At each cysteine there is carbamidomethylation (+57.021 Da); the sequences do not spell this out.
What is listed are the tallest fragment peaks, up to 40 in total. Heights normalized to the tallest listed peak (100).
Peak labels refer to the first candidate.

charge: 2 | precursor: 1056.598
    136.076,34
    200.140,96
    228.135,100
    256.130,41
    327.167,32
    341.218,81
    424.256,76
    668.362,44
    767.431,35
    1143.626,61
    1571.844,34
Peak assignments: a2 = 200.140 | b2 = 228.135 | b3 = 341.218 | b4-H2O = 424.256 | y11 = 1143.626 | y15 = 1571.844
Call: NLLTVTVEVPVESAALVTEK - 0.60; other - 0.40

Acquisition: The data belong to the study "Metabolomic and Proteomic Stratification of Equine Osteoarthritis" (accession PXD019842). The sample originates from Equus caballus. The sample: material: synovial fluid; extract: ProteoMiner depleted. Digest: trypsin. Note that the instrument was Q Exactive.